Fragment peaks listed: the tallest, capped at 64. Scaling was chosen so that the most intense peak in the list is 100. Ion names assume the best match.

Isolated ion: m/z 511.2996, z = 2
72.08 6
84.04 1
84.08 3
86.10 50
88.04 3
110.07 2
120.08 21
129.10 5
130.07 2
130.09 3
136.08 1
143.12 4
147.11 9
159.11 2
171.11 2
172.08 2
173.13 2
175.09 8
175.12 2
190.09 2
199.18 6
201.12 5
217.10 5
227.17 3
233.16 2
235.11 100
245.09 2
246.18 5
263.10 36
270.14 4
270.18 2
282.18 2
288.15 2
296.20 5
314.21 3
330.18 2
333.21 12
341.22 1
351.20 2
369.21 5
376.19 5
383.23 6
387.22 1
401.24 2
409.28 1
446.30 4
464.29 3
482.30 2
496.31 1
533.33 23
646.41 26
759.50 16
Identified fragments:
y1 +K	147.11
y2 +V	246.18
y3 +S	333.21
y4 +L	446.30
y5 +S	533.33
y6 +L	646.41
y7 +L	759.50
b2 +DF	263.10
b3 +L	376.19
y1-H2O	129.10
y1-NH3	130.09
b2-H2O	245.09
a1	88.04
a2	235.11
internal LS-CO	173.13
internal LL-CO	199.18
internal LS	201.12
internal LL	227.17
internal SLS-H2O	270.14
internal SLS	288.15
internal LLS-H2O	296.20
internal LLS	314.21
internal SLSV	387.22
internal LSLS	401.24
imm V	72.08
imm K-NH3	84.08
imm L/I	86.10
imm F	120.08
Suggested sequence: DFLLSLSVK
Match confidence: 99%
PTMs: none; Theoretical neutral mass: 1020.5855 Da; Mass error: -0.9 ppm; Explained intensity: 85%; Bonds covered: 7 of 8; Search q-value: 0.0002; Taxon: Dicentrarchus labrax; Precursor neutral mass: 1020.585 Da

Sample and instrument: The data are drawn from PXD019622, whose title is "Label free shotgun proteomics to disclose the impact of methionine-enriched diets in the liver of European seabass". Sample source (organism): Dicentrarchus labrax. Experimental condition: material: liver; time: 85 days of feeding. Protease used: trypsin. What were the spectra measured on? Q Exactive.